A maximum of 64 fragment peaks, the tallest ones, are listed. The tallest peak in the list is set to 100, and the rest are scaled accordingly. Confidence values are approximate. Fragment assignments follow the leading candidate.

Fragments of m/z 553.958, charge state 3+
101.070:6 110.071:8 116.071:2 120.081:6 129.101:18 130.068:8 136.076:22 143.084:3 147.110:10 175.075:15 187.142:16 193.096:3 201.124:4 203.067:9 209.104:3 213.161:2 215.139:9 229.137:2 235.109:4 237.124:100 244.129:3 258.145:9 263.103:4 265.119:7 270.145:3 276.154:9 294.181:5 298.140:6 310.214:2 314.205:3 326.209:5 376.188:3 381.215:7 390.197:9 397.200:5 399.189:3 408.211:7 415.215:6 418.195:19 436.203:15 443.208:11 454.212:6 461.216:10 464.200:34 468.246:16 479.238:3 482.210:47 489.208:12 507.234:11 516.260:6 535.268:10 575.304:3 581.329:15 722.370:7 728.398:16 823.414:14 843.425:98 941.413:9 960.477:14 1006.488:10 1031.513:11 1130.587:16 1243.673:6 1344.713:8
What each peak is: y1 (147.11), y2 (276.15), y5 (575.30), y6 (722.37), y7 (823.41), y8 (960.48), y9 (1031.51), y9++ (516.26), y10 (1130.59), y11 (1243.67), y12 (1344.71), b2 (203.07), y1-H2O (129.10), y2-H2O (258.15), y2-NH3++ (130.07), b3-H2O (298.14), b4-H2O (399.19), immonium H (110.07), immonium F (120.08)
Ranking:
- DSLTIVAHTFALDEK (very high)
PTMs: none
Chemical formula: C74H118N18O25
Backbone bonds with an ion: 11 of 14
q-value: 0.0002
Precursor neutral mass: 1658.852 Da
Probably mixed in: TYDFLSSFK, charge 2, m/z 554.27; its peaks: b2 (265.12), y2 (294.18), y3 (381.22), y4 (468.25), y5 (581.33), y6 (728.40), y7 (843.43), y8 (1006.49)

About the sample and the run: Proteins were subjected to digestion with trypsin.